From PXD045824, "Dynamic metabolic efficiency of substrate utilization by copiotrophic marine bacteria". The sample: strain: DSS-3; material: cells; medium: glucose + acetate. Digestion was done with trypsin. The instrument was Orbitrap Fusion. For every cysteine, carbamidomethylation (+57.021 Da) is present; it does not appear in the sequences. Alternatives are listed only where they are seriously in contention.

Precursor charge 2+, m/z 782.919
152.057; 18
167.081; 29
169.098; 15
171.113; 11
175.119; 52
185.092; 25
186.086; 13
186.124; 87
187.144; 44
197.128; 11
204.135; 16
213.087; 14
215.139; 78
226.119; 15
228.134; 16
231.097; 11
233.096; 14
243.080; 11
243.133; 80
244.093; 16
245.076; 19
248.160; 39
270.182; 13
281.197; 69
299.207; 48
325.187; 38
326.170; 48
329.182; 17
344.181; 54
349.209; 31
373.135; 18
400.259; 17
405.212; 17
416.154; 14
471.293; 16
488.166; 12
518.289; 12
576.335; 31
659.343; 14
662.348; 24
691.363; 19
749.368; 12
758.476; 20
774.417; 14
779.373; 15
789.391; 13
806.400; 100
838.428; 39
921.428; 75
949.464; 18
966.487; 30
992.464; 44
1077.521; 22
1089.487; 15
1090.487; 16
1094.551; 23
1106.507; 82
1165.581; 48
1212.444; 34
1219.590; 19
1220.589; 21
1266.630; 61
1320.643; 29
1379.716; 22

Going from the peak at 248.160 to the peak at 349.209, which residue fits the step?
With a residue mass of 101.048, threonine (T) matches the gap of 101.049.

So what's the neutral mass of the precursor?
Subtract 1.00728 from the m/z and multiply the result by 2: 1563.823 Da.

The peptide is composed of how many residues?
14 amino acid residues.

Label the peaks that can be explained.
248.160: y2
349.209: y3
576.335: y5
691.363: y6
838.428: y7
966.487: y8
1094.551: y9
1165.581: y10
1266.630: y11
1379.716: y12
186.124: b2
299.207: b3
400.259: b4
471.293: b5
659.343: b12++
949.464: y8-NH3
1077.521: y9-NH3
169.098: b2-NH3
281.197: b3-H2O
329.182: internal-NLT

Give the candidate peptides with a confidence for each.
GKLTAQQFDNLTTK - 0.99
Likely also present: IETLNADGSGSLTER (2+), giving y1 175.119, b2 243.133, b3 344.181, y3 405.212, y6 662.348, y8 806.400, y9 921.428, y10 992.464, y11 1106.507, y12 1219.590, y13 1320.643